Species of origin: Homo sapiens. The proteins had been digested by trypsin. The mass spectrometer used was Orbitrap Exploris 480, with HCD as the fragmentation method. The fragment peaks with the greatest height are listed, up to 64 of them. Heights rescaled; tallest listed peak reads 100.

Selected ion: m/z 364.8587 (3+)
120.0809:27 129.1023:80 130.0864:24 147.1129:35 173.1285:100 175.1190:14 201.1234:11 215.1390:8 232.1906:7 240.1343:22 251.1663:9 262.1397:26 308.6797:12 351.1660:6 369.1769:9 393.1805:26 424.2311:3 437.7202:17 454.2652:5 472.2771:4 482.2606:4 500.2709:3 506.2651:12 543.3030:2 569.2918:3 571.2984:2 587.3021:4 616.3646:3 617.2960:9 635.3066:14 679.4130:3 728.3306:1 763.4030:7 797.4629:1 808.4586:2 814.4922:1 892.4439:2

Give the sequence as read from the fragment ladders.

Taking the precursor at m/z 364.8587 with its charge of 3+, we get a neutral mass of 1091.554 Da.

y series, read from the C-terminus, starting from water plus a proton (19.018):
y1 147.1129: +128.0951 = K
y2 262.1397: +115.0268 = D
y3 393.1805: +131.0408 = M
y4 506.2651: +113.0846 = L/I
y5 635.3066: +129.0415 = E
y6 763.4030: +128.0964 = K
y7 892.4439: +129.0409 = E
The whole peptide (MH+) lies 200.12 above the last y ion, matching tentatively L/I + S, or T + V, order unknown

We read the b series from the N-terminus, starting from a proton (1.007):
b2 201.1234: +200.1161 = tentatively L/I + S, or T + V, order unknown
b ion 587.3021: +386.1787 = residues left unassigned

These steps get as far as [200.1161]EKELMDK, leaving the gaps open. Mass does not tell L from I, so L stands for either.

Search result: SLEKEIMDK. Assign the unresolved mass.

Gap 200.1161 -> SL (200.116)
Its calculated mass is 1091.553 Da, and the precursor gives 1091.554.

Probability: 99%
Identified fragments: y1 = 147.1129; y2 = 262.1397; y3 = 393.1805; y4 = 506.2651; y5 = 635.3066; y6 = 763.4030; y7 = 892.4439; b2 = 201.1234; b5 = 587.3021; y1-H2O = 129.1023; y1-NH3 = 130.0864; y5-H2O = 617.2960; y7-H2O++ = 437.7202; b5-H2O = 569.2918; a2 = 173.1285; internal LEKE = 500.2709